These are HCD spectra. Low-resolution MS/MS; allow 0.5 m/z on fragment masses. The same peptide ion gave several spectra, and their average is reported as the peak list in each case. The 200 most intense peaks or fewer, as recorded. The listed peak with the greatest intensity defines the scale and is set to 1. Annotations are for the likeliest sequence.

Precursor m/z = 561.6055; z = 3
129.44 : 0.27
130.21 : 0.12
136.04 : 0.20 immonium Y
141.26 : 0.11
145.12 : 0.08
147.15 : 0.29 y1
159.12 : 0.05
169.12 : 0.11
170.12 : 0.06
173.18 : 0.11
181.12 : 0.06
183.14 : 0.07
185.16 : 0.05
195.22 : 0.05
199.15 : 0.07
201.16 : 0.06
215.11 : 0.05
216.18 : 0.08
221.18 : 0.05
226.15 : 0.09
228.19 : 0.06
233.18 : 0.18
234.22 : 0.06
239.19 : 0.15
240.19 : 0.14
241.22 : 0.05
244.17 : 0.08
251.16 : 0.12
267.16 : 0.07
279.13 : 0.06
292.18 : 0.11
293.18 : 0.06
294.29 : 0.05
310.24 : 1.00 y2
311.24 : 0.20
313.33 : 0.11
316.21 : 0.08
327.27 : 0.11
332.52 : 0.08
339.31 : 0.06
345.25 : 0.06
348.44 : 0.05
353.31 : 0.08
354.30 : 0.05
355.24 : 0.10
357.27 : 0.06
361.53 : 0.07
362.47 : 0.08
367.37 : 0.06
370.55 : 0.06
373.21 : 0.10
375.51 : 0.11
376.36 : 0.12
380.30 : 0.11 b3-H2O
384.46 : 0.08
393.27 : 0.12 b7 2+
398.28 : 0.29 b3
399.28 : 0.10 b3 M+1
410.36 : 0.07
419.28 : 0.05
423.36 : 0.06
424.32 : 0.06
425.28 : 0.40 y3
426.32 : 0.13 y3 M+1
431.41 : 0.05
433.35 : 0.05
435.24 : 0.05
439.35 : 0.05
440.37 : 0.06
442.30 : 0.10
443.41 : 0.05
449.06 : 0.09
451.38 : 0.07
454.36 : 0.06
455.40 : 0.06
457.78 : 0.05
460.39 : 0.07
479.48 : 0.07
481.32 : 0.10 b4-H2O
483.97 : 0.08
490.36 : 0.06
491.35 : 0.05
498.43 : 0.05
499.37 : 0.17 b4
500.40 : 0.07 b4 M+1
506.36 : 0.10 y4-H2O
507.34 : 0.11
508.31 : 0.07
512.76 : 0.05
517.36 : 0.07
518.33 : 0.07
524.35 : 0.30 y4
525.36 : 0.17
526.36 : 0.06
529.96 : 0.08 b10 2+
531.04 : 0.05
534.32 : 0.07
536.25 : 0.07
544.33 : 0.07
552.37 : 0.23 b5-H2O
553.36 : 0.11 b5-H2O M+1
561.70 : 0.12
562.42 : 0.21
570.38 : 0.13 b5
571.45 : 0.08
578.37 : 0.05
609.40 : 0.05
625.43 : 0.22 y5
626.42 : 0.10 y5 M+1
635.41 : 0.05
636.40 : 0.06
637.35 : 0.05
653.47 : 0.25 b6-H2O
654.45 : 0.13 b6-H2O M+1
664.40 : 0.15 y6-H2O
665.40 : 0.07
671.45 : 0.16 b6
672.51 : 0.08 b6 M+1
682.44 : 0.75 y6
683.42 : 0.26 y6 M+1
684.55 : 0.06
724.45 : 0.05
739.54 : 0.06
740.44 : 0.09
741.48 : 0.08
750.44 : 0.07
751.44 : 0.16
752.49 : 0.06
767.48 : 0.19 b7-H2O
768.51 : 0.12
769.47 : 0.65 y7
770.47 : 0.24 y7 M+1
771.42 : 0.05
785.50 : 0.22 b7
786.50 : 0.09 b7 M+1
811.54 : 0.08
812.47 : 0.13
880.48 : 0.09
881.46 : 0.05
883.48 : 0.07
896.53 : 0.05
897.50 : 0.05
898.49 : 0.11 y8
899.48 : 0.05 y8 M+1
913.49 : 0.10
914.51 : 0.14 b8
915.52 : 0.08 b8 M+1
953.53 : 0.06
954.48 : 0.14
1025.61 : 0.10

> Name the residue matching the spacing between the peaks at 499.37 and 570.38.
Gap 71.01: alanine (A), residue mass 71.04.

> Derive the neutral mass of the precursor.
Neutral mass = 3 × (m/z − 1.00728) = 1681.795 Da.

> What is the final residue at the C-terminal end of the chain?
Residue: lysine (K).

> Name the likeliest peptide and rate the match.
{"FIHTATNESGTVDYK": "very strong, 99%"}

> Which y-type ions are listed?
y1, y2, y3, y4, y5, y6, y7 and y8.